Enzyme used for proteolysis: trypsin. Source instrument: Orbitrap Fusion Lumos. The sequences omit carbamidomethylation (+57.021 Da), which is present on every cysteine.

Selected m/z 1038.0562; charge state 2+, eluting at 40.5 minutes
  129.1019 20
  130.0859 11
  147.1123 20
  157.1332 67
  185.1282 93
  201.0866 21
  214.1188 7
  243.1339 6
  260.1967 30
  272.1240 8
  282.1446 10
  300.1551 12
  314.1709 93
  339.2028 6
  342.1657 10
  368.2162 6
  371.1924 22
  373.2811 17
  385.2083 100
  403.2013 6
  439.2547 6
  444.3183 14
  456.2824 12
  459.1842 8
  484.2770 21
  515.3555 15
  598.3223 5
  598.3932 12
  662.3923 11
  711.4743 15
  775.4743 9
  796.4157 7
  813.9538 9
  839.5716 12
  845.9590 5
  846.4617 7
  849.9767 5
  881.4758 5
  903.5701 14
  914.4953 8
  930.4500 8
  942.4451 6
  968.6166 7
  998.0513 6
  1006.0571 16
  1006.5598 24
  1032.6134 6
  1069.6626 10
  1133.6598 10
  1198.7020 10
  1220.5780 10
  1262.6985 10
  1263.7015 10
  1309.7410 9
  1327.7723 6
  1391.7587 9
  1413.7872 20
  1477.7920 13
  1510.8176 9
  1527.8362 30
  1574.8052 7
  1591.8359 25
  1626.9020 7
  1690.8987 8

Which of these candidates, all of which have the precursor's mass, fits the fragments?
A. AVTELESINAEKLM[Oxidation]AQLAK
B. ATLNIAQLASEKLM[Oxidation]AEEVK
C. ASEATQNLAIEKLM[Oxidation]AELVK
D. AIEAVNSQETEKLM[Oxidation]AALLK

D, sequence AIEAVNSQETEKLM[Oxidation]AALLK. Number of matched b and y ions: 1 for A, 1 for B, 1 for C and 23 for D.

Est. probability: 99%
Annotation: y1-H2O+ = 129.1019 | y1-NH3+ = 130.0859 | y1+ = 147.1123 | a2+ = 157.1332 | b2+ = 185.1282 | internal-EA = 201.0866 | internal-VN = 214.1188 | internal-IE = 243.1339 | y2+ = 260.1967 | internal-EAV-H2O = 282.1446 | internal-EAV = 300.1551 | b3+ = 314.1709 | y3+ = 373.2811 | b4+ = 385.2083 | internal-LM[Oxidation]AA = 403.2013 | y4+ = 444.3183 | a5+ = 456.2824 | internal-NSQE = 459.1842 | b5+ = 484.2770 | y5+ = 515.3555 | b6+ = 598.3223 | y6-CH4SO+ = 598.3932 | y6+ = 662.3923 | y7-CH4SO+ = 711.4743 | y7+ = 775.4743 | y14++ = 796.4157 | y15-CH4SO++ = 813.9538 | y8-CH4SO+ = 839.5716 | y15++ = 845.9590 | y15++ isotope = 846.4617 | y16++ = 881.4758 | y8+ = 903.5701 | b9+ = 942.4451 | y9-CH4SO+ = 968.6166 | parent-CH4SO++ = 1006.0571 | parent-CH4SO++ isotope = 1006.5598 | y9+ = 1032.6134 | y10-CH4SO+ = 1069.6626 | y10+ = 1133.6598 | y11-CH4SO+ = 1198.7020 | y11+ = 1262.6985 | y11+ isotope = 1263.7015 | y13-CH4SO+ = 1413.7872 | y13+ = 1477.7920 | y14-CH4SO+ = 1527.8362 | y14-NH3+ = 1574.8052 | y14+ = 1591.8359 | y15-CH4SO+ = 1626.9020 | y15+ = 1690.8987